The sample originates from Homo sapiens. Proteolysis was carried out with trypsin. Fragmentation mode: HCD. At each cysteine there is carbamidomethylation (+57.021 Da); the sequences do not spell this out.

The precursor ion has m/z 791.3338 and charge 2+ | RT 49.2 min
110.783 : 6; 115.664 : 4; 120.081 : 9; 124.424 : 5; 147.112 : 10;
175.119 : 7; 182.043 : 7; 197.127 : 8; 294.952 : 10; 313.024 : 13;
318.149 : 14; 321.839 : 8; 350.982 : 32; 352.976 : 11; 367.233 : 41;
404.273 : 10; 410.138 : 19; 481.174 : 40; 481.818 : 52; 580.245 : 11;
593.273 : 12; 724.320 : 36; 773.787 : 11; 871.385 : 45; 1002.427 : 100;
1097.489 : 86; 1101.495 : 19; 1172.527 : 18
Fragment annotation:
ion	m/z
y1 +K	147.112
y5	593.273
y6 +M	724.320
y7 +F	871.385
y8 +M	1002.427
y9 +V	1101.495
y10 +A	1172.527
b3 +FDM[Oxidation]	410.138
b4 +A	481.174
b5 +V	580.245
int. M[Oxidation]AV	318.149
F immonium	120.081
Peptide matches:
1. FDM[Oxidation]AVMFMSETEK: 99%
Mass error: -1.9 ppm
Backbone bonds with an ion: 7 of 12
Taxon: Homo sapiens
Precursor neutral mass: 1580.653 Da